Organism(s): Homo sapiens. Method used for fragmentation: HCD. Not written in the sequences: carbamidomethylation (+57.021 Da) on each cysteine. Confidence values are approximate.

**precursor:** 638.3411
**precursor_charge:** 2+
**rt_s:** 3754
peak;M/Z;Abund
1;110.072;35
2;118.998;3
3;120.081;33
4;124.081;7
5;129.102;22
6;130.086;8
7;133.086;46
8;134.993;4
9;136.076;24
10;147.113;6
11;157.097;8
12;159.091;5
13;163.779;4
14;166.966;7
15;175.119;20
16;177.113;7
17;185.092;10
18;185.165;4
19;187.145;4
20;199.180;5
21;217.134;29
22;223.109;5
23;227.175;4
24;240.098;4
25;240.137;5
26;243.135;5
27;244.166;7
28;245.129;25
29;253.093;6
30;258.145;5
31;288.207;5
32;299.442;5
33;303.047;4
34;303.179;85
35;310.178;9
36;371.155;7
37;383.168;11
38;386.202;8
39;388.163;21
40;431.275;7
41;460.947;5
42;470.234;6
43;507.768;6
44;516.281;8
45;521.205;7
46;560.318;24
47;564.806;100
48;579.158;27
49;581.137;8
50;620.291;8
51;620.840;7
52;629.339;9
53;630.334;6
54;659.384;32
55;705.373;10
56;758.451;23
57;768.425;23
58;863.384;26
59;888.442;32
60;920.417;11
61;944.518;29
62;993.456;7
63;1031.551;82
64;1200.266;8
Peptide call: FPSGEVVEQKR
Confidence: 0.99
Next best: nothing close
Elemental formula: C56H90N16O18
Matched intensity: 45%
From protein: rRNA methyltransferase 3, mitochondrial (MRM3, Q9HC36)
Residues: 42-52
Protein's organism: Homo sapiens
Neutral mass: 1274.668 Da
Order taken from the database: G4-E5, Q9-K10
Labelled peaks: 175.119: y1, 431.275: y3, 560.318: y4, 659.384: y5, 758.451: y6, 944.518: y8, 1031.551: y9, 516.281: y9++, 564.806: y10++, 245.129: b2, 507.768: y9-NH3++, 217.134: a2, 629.339: precursor-H2O++, 157.097: int(PS-CO), 185.092: int(PS), 371.155: int(PSGE), 386.202: int(EQK), 120.081: imm F